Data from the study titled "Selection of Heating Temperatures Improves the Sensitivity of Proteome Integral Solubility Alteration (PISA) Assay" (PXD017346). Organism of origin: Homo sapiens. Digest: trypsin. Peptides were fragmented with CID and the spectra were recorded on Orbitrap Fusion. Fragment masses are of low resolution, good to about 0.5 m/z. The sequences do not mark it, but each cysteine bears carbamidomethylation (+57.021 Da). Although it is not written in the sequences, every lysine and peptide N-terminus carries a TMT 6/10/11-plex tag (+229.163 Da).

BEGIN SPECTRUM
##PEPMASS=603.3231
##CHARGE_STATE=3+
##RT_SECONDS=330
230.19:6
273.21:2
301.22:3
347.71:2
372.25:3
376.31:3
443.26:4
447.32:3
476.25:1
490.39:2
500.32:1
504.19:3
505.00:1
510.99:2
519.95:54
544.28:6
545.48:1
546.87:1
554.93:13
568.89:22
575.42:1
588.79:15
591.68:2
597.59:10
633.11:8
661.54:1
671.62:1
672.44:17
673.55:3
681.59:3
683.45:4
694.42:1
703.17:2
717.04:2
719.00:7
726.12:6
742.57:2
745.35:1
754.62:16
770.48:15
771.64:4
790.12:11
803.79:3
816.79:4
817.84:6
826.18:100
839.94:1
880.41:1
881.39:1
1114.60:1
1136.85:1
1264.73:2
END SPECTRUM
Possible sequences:
  AAATPESQEPQAK + a sodium ion in place of a proton (+21.982 Da) (site open), probability 90%
Identified fragments: 376.31 y1 | 447.32 y2 | 575.42 y3 | 672.44 y4 | 519.95 y7^2+ | 1264.73 y9 | 633.11 y9^2+ | 683.45 y10^2+ | 719.00 y11^2+ | 754.62 y12^2+ | 301.22 b1 | 372.25 b2 | 443.26 b3 | 544.28 b4 | 770.48 b6 | 568.89 b9^2+ | 681.59 b11^2+ | 717.04 b12^2+ | 273.21 a1 | 597.59 parent-H2O^3+ | 673.55 y4 isotope | 771.64 b6 isotope